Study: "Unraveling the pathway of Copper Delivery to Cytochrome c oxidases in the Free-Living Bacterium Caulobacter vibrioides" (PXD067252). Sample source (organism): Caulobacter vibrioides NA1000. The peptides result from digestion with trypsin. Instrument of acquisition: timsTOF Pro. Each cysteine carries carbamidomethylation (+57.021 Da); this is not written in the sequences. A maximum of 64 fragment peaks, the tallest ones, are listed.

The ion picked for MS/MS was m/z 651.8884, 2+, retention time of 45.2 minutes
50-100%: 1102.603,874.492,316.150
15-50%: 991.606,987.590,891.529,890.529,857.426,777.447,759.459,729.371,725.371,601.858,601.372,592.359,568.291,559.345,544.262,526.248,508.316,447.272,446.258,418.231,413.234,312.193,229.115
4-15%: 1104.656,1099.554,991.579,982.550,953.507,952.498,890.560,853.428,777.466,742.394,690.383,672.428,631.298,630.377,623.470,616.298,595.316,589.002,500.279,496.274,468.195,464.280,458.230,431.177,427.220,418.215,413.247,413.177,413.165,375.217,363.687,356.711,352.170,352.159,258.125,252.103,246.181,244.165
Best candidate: TPLTIFLVN[+0.9840]GVK (highly likely, 95%)
Modified residues: deamidation on N9
Matched intensity: 23%
Bond coverage: 8 of 11
Organism: Caulobacter vibrioides
Neutral mass: 1301.762 Da
Stretches of unproven order: L7-V8, N9-G10, V11-K12
Peak labels:
- y2 +VK, 246.181
- y4 +N[+0.9840]G, 418.231
- y6 +LV, 630.377
- y7 +F, 777.447
- y8 +I, 890.529
- y9 +T, 991.579
- y10 +L, 1104.656
- y11^2 +P, 601.372
- b3 +TPL, 312.193
- b4 +T, 413.234
- y5-NH3, 500.279
- y11-H2O^2, 592.359
- b5-H2O, 508.316
- b9-H2O, 982.550